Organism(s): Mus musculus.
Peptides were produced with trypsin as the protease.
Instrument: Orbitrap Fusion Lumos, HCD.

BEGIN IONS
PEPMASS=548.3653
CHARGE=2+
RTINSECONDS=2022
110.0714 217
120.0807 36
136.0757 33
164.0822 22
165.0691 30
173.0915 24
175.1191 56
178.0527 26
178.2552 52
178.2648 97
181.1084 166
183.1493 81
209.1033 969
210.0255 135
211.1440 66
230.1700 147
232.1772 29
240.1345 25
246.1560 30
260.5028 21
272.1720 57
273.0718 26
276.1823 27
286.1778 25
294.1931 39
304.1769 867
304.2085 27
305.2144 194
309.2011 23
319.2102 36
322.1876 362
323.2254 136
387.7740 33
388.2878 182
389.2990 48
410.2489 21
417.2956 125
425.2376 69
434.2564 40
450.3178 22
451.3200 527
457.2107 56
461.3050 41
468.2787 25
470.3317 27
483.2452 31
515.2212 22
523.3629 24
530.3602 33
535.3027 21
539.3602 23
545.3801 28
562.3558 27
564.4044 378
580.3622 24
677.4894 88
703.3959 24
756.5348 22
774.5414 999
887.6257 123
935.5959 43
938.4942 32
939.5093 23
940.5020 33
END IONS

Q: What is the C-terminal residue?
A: Lysine, i.e. K.

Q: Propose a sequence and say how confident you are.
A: HAIPIIK[+304.2071] [0.95]

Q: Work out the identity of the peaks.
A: 451.3200 y1, 564.4044 y2, 677.4894 y3, 774.5414 y4, 387.7740 y4²⁺, 887.6257 y5, 209.1033 b2, 322.1876 b3, 756.5348 y4-H2O, 304.1769 b3-H2O, 181.1084 a2, 294.1931 a3, 539.3602 precursor-H2O²⁺, 183.1493 internal IP-CO, 211.1440 internal IP, 110.0714 imm. H, 305.2144 cleaved tag

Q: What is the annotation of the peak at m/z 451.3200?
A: The ion y1 gives the peak at m/z 451.3200; it corresponds to the last residue (K), charge 1+.

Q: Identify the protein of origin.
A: Putative ATP-dependent RNA helicase Pl10 (D1Pas1, P16381), residues 208 to 214; the same sequence is also encoded elsewhere (other genes: 2).

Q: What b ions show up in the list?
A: b2 and b3.

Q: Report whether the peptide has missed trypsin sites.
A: Missed sites: 0.